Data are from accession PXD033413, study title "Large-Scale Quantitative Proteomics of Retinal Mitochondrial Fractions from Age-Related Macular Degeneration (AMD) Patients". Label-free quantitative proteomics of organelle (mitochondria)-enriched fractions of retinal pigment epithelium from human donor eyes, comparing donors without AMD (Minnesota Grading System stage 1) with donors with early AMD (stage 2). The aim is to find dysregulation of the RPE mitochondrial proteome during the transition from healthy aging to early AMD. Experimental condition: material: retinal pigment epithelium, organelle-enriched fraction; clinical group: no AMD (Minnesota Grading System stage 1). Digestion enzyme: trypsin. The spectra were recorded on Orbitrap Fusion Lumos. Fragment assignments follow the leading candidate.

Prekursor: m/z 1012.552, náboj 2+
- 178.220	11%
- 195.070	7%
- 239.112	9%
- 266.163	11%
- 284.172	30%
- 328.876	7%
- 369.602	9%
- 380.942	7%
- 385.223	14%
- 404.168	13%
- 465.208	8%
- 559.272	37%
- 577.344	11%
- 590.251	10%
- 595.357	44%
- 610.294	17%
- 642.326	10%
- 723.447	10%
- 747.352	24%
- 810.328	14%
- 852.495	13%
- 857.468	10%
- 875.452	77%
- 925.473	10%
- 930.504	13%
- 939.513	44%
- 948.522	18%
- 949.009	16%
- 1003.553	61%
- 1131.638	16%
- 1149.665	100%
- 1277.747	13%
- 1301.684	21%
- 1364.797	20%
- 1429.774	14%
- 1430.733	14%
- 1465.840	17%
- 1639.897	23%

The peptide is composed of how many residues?
Residue count: 18.

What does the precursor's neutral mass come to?
2023.089 Da, i.e. (m/z − 1.00728) × 2.

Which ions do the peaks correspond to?
y2 +HK	284.172
y3 +T	385.223
y5 +PI	595.357
y6 +K	723.447
y7 +E	852.495
y8 +S	939.513
y10 +PL	1149.665
y11 +K	1277.747
y12 +S	1364.797
y13 +T	1465.840
y17^2	948.522
b5	559.272
b7 +TS	747.352
b8 +K	875.452
b12	1301.684
b13 +K	1429.774
b15 +PI	1639.897
y2-H2O	266.163
y5-H2O	577.344
y10-H2O	1131.638
b12-H2O^2	642.326
b17-H2O^2	930.504
prec-H2O^2	1003.553
internal TH	239.112

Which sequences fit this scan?
1) KSDLDTSKPLSEKPITHK (prob. 99%)

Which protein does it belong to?
Solute carrier family 12 member 2 (SLC12A2, P55011), residues 959 to 976.

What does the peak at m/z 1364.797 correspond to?
Peak at m/z 1364.797, assigned y12: the last 12 residues (SKPLSEKPITHK), charge 1+.

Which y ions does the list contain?
y2, y3, y5, y6, y7, y8, y10, y11, y12, y13 and y17.

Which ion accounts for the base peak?
m/z 1149.665: y10, the last 10 residues (PLSEKPITHK), charge 1+.